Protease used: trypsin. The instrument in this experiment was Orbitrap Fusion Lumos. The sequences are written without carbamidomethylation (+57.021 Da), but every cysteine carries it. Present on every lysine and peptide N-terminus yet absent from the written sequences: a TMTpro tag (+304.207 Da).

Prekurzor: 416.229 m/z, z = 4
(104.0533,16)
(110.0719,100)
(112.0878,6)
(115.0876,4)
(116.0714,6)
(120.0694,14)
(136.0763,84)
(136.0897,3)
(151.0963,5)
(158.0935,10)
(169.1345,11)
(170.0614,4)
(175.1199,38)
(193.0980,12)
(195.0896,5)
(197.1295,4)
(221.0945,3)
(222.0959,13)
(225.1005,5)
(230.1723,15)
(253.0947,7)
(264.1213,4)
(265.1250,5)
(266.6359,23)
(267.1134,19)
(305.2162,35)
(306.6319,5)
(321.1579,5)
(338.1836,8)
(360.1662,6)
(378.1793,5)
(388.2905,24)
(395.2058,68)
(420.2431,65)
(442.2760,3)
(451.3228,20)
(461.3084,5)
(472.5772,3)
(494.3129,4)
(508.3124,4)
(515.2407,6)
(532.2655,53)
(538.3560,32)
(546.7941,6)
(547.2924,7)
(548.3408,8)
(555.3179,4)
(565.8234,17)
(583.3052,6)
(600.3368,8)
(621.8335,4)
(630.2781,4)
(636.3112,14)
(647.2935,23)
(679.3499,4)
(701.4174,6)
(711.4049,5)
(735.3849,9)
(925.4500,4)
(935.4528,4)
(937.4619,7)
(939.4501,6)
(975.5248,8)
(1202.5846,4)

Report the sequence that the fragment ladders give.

The precursor at m/z 416.229, charge 4+, has a neutral mass of 1660.887 Da.

The y series is read from the C-terminus and starts from water plus a proton (19.018):
y1 175.1199: +156.1021 = R
y2 338.1836: +163.0637 = Y
y3 395.2058: +57.0222 = G
y4 532.2655: +137.0597 = H
y5 647.2935: +115.0280 = D
The gap from the last y ion to the whole peptide (MH+) is 1014.60, which corresponds to a gap, left open

With a proton (1.007) as the starting point, the b ladder from the N-terminus reads:
b1 420.2431: +419.2358 = D with the terminal +304.21
b2 583.3052: +163.0621 = Y

Across the two ladders, b 583.3052 to the complement of y 647.2935: 432.30 = K(+304.21)

The match is the peptide DYKDHGYR. Its calculated mass is 1660.882 Da.

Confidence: near certain, 99%
Peak identities: {"y1": 175.1199, "y2": 338.1836, "y3": 395.2058, "y4": 532.2655, "y4^2": 266.6359, "y5": 647.2935, "y7^2": 621.8335, "b1": 420.2431, "b2": 583.3052, "b3^2": 508.3124, "b4^2": 565.8234, "y1-17": 158.0935, "y2-17": 321.1579, "y3-17": 378.1793, "y4-17": 515.2407, "b7-18^2": 735.3849, "a2": 555.3179, "int. GY-28": 193.0980, "int. HG": 195.0896, "int. GY": 221.0945, "int. DH-28": 225.1005, "int. DH": 253.0947, "int. KD": 548.3408, "int. YKD": 711.4049, "imm(H)": 110.0719, "imm(R-17)": 112.0878, "imm(Y)": 136.0763, "cleaved tag": 305.2162}